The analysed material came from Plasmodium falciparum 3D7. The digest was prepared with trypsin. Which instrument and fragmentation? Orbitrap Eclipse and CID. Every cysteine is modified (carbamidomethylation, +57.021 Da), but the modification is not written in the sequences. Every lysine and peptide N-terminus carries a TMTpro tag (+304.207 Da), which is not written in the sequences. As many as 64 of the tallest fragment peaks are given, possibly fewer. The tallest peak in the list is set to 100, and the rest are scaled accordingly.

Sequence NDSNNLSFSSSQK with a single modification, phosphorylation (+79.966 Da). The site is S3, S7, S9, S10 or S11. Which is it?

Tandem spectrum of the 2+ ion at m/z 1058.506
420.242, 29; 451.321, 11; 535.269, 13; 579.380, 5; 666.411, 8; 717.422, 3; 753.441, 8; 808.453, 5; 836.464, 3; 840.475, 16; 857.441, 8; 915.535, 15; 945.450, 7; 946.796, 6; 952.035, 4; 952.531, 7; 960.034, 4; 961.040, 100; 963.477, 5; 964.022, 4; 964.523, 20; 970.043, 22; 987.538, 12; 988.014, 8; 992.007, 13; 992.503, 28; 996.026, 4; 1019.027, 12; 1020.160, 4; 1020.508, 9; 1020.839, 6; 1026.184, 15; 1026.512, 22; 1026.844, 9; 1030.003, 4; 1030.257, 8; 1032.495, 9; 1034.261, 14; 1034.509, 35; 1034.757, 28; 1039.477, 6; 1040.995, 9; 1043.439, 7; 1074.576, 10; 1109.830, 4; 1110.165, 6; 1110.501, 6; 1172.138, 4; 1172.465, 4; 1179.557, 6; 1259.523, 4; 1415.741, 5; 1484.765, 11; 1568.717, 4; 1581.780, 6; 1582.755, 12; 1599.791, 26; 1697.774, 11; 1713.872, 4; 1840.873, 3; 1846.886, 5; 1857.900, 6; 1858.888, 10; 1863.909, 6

Modified at S3: NDS[+79.9663]NNLSFSSSQK. y7 at 1074.576 and y10 at 1415.741 can be explained by S3 but not by S7. The site that agrees with y5 at 840.475, y6 at 987.538 and y7 at 1074.576 is S3 and not S9. When tested against y5 at 840.475, y6 at 987.538 and y7 at 1074.576, the placement at S3 holds and the placement at S10 does not.

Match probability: 90%
Other contenders: NDSNNLS[+79.9663]FSSSQK, 5%
Peak annotations (best match):
451.321  y1
579.380  y2
666.411  y3
753.441  y4
840.475  y5
987.538  y6
1074.576  y7
1259.523  b8-NH3
1415.741  y10
1484.765  y11-H3PO4
1582.755  y11
1599.791  y12-H3PO4
1697.774  y12